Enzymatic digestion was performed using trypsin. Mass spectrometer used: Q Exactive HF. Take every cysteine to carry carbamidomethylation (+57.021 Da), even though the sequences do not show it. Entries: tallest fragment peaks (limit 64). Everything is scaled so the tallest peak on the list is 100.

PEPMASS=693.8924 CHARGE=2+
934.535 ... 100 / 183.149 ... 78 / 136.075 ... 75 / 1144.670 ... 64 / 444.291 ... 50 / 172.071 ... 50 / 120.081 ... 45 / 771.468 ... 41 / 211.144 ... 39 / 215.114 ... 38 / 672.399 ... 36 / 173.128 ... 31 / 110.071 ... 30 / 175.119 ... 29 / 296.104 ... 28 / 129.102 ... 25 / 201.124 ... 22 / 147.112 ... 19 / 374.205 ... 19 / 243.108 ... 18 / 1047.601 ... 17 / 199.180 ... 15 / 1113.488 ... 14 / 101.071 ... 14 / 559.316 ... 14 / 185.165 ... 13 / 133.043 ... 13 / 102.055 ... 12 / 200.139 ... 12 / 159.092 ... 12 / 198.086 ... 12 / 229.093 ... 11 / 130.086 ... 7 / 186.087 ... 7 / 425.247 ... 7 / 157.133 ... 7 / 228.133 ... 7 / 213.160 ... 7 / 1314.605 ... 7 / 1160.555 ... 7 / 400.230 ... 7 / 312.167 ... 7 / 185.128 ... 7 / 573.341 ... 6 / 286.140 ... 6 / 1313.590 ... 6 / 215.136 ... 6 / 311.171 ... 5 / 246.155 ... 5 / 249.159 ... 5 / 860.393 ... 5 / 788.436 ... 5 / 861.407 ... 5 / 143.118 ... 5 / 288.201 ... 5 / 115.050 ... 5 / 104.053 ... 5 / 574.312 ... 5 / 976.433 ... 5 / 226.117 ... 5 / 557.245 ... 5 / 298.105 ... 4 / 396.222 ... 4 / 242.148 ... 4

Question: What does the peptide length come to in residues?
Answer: Length: 14 residues.

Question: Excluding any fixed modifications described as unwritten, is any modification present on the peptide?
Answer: No, none.

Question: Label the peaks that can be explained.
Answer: [(175.119, "y1 +R"), (288.201, "y2 +I"), (444.291, "y4 +GV"), (559.316, "y5 +D"), (672.399, "y6 +I"), (771.468, "y7 +V"), (934.535, "y8 +Y"), (1047.601, "y9 +I"), (1144.670, "y10 +P"), (115.050, "b2 +GG"), (172.071, "b3 +G"), (243.108, "b4 +A"), (215.114, "a4"), (183.149, "internal-PI-28"), (185.165, "internal-VI-28"), (186.087, "internal-GGA"), (211.144, "internal-PI"), (213.160, "internal-VI"), (226.117, "internal-GAP"), (286.140, "internal-IDG"), (374.205, "internal-PIY"), (136.075, "immonium Y")]

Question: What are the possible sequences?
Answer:
  GGGAPIYVIDGVIR | very high, 99%

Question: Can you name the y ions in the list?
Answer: y1, y2, y4, y5, y6, y7, y8, y9 and y10.

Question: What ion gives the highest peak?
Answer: m/z: 934.535 | Ion: y8 | Description: the last 8 residues (YVIDGVIR), charge 1+

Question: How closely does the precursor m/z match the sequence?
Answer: The theoretical value, m/z 693.8906, yields a relative error of +2.6 ppm.

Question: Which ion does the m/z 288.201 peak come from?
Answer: m/z 288.201 represents y2, namely the last 2 residues (IR), charge 1+.